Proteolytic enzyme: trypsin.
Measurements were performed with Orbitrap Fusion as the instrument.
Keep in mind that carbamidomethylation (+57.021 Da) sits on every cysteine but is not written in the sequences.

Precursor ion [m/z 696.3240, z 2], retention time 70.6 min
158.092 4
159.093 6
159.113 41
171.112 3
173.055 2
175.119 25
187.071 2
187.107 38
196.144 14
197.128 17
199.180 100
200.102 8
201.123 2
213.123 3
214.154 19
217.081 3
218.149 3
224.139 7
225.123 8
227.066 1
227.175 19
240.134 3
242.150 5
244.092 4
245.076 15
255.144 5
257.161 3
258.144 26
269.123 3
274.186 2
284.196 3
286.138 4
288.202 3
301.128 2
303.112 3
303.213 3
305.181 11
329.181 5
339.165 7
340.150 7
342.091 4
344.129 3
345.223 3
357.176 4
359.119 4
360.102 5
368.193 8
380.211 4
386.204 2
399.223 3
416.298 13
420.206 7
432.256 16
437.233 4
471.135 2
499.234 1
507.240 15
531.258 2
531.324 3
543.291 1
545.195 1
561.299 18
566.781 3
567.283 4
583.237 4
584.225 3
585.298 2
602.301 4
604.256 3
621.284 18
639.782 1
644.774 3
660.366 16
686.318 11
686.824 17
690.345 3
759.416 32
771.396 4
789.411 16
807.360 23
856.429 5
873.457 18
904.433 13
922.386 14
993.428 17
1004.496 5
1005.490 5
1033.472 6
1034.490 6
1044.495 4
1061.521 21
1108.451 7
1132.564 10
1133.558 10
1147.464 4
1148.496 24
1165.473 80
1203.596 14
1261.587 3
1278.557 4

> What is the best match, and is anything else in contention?
LIGDADWNSDSAK - high

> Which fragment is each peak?
218.149 [y2], 305.181 [y3], 420.206 [y4], 507.240 [y5], 621.284 [y6], 807.360 [y7], 922.386 [y8], 993.428 [y9], 1108.451 [y10], 1165.473 [y11], 583.237 [y11++], 1278.557 [y12], 639.782 [y12++], 227.175 [b2], 284.196 [b3], 399.223 [b4], 201.123 [y2-NH3], 604.256 [y6-NH3], 1147.464 [y11-H2O], 199.180 [a2], 244.092 [int. GDA], 286.138 [int. IGD], 357.176 [int. IGDA], 359.119 [int. GDAD], 159.093 [Imm-W]
Further peaks fit a co-eluting peptide: SVAAGMNPMDLKR, 2+, precursor 695.35. Ions: 175.119 [y1], 187.107 [b2], 258.144 [b3], 303.213 [y2], 329.181 [b4], 386.204 [b5], 416.298 [y3], 531.324 [y4], 759.416 [y6], 873.457 [y7], 1004.496 [y8], 1061.521 [y9], 1132.564 [y10], 1203.596 [y11]